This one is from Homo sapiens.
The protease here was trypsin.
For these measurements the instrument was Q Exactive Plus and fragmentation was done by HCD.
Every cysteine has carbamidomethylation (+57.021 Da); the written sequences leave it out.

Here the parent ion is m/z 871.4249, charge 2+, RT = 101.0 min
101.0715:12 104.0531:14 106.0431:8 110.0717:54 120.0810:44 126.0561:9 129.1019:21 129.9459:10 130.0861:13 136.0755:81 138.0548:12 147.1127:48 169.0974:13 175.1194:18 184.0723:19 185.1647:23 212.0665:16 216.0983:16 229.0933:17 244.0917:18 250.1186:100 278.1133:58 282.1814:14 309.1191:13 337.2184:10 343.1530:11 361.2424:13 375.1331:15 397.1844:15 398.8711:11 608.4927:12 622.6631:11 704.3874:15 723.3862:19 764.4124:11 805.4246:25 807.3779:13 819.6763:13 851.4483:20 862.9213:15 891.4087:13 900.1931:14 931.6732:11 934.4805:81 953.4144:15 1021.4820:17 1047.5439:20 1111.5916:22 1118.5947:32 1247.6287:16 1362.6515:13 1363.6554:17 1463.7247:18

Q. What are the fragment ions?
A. y1 147.1127 | y3 361.2424 | y7 723.3862 | y8 851.4483 | y10 1111.5916 | b2 244.0917 | b3 375.1331 | b7 891.4087 | y1-H2O 129.1019 | y1-NH3 130.0861 | a1 101.0715 | a2 216.0983 | prec-NH3++ 862.9213 | imm. M 104.0531 | imm. F 120.0810

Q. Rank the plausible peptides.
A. QDMQQFLQTSSSTLK, probability 0.99

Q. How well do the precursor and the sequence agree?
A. We calculate m/z 871.4249, so the error is 0.0 ppm.

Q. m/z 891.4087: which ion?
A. m/z 891.4087 is identified as b7, representing the first 7 residues (QDMQQFL), charge 1+.

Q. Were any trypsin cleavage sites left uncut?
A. No.